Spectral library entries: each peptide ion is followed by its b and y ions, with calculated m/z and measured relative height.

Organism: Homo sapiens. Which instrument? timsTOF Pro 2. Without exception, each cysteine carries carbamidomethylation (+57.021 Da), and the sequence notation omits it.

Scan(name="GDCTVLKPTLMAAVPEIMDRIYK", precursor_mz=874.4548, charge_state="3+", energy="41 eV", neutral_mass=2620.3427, mz_array=[310.176,434.134,533.202,543.287,579.361,582.808,608.807,632.342,644.325,646.286,679.844,694.388,729.378,774.381,825.429,825.441,875.965,938.513,972.482,988.539,1045.081,1067.555,1085.566,1094.615,1100.052,1145.139,1156.594,1164.608,1216.606,1358.681,1405.751,1457.749], intensity_array=[594,613,999,490,434,476,452,594,834,353,400,363,500,542,344,363,198,264,467,335,349,396,339,420,90,283,467,240,174,118,231,316], ann=["y2","b4","b5","b10^2","y4","y9^2","b11^2","y10^2","b12^2","b6","b13^2","y5","b14^2","b7","y6","y14^2","y15^2","y7","b9","y17^2","y18^2","y8","b10","y19^2","b20^2","y20^2","b21^2","y9","b11","b13","y12","b14"])

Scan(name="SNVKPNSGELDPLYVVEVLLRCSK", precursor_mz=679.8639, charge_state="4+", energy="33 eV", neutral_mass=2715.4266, mz_array=[202.082,301.151,394.175,429.246,457.222,502.781,526.298,550.277,552.316,571.278,601.850,640.341,663.361,683.382,727.373,739.924,757.878,776.445,784.395,788.450,845.963,875.513,902.505,913.437,967.027,995.538,1004.556,1026.521,1027.544,1039.054,1103.624,1141.548,1144.601,1202.693,1365.756], intensity_array=[131,173,117,172,310,166,269,59,161,512,175,191,129,999,107,239,198,227,148,142,660,129,141,370,175,116,76,198,75,150,31,166,182,167,122], ann=["b2","b3","y3","b4","b9^2","y8^2","b5","y4","y9^2","b11^2","y10^2","b6","y5","y11^2","b7","y12^2","b14^2","y6","b8","y13^2","y14^2","y7","y15^2","b9","y16^2","y17^2","y8","b10","b19^2","y18^2","y9","b11","y20^2","y10","y11"])

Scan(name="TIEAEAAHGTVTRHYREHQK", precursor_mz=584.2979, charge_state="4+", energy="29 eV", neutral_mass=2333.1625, mz_array=[215.139,344.182,412.230,415.219,577.302,615.298,627.826,677.360,727.884,756.395,824.924,860.437,860.443,895.961,897.456,960.483,961.977,996.001,997.496,1337.681], intensity_array=[325,177,188,312,180,177,563,344,259,999,589,304,431,188,243,404,312,293,283,145], ann=["b2","b3","y3","b4","y8^2","b6","y9^2","y10^2","y11^2","y12^2","y13^2","y6","y14^2","y15^2","b16^2","y16^2","b17^2","y17^2","y7","b13"])

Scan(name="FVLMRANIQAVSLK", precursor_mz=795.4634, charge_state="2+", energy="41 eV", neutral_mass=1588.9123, mz_array=[347.229,360.228,446.297,517.334,645.393,718.407,758.477,832.450,943.557,945.534,1073.592,1144.630,1243.698,1330.730,1443.814], intensity_array=[999,296,389,906,291,375,116,518,245,310,213,250,301,513,254], ann=["y3","b3","y4","y5","y6","b6","y7","b7","y9","b8","b9","b10","b11","b12","b13"])

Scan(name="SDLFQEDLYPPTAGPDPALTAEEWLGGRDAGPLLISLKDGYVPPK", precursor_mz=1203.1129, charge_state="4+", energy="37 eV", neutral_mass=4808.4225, mz_array=[463.219,591.277,720.320,835.347,948.431,1111.494,1477.685,1532.329], intensity_array=[518,415,196,383,453,999,42,322], ann=["b4","b5","b6","b7","b8","b9","b13","y29^2"])

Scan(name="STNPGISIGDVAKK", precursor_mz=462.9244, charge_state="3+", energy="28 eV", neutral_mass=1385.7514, mz_array=[275.208,445.313,542.822,560.340,617.362,730.446,817.478,827.426,930.562,987.583], intensity_array=[711,503,999,369,423,932,610,536,483,349], ann=["y2","y4","y11^2","y5","y6","y7","y8","b9","y9","y10"])